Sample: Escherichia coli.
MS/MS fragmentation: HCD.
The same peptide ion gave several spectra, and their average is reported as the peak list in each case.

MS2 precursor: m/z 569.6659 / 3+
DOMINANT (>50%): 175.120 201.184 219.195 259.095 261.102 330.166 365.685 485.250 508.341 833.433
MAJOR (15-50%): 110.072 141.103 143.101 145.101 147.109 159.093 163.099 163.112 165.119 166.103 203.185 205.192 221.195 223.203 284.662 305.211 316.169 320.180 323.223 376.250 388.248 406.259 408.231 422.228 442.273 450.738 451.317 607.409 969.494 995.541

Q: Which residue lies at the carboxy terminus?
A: Lysine, i.e. K.

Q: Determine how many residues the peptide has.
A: Its length is 11 residues.

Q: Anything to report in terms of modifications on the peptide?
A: Yes, the following: an iTRAQ 8-plex tag on the N-terminus, carbamidomethylation on C3 and an iTRAQ 8-plex tag on K11.

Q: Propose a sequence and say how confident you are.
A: [+304.2054]-HGC[+57.0215]ALGSIVGK[+304.2054], 0.99

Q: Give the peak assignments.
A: 451.32 [y1], 508.34 [y2], 607.41 [y3], 442.27 [b1], 330.17 [b3^2], 365.69 [b4^2], 422.23 [b5^2], 450.74 [b6^2], 969.49 [b7-18], 485.25 [b7-18^2], 110.07 [Imm-H], 305.21 [intact tag]

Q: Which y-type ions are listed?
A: y1, y2 and y3.

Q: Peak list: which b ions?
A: b1, b3, b4, b5 and b6.